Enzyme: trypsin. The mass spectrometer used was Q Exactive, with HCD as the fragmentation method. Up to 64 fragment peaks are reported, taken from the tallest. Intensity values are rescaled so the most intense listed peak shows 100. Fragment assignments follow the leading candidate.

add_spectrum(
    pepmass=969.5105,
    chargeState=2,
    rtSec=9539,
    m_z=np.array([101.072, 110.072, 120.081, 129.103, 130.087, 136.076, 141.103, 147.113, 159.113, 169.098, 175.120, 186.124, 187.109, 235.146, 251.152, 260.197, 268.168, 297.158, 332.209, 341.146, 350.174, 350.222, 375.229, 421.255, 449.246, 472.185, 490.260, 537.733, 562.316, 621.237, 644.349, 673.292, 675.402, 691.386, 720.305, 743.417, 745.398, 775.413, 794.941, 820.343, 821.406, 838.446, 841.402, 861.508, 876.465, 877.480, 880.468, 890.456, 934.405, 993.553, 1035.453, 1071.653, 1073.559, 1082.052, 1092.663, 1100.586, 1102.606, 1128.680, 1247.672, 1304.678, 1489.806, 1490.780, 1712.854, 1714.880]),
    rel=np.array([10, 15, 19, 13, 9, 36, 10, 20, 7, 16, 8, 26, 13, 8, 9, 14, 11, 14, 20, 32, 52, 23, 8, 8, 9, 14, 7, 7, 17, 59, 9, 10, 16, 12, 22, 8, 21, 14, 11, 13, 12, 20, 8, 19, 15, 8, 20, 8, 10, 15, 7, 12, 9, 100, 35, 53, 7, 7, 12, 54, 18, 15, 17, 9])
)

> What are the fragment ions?
147.113 [y1] | 260.197 [y2] | 375.229 [y3] | 490.260 [y4] | 775.413 [y7] | 890.456 [y8] | 1100.586 [y10] | 1247.672 [y11] | 1304.678 [y12] | 1489.806 [y13] | 745.398 [y13++] | 794.941 [y14++] | 876.465 [y15++] | 187.109 [b2] | 350.174 [b3] | 449.246 [b4] | 691.386 [b6] | 838.446 [b7] | 129.103 [y1-H2O] | 130.087 [y1-NH3] | 169.098 [b2-H2O] | 821.406 [b7-NH3] | 159.113 [a2] | 120.081 [Imm-F] | 136.076 [Imm-Y]

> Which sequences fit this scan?
SVYVK[Carbamidomethyl]GFPLDATLDDIK
Posterior probability: 0.90

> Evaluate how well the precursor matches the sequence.
theoretical_mz=969.5146; error=-4.2 ppm.

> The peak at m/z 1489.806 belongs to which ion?
The m/z 1489.806 peak is y13, meaning the last 13 residues (KGFPLDATLDDIK), charge 1+.

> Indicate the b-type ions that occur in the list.
b2, b3, b4, b6 and b7.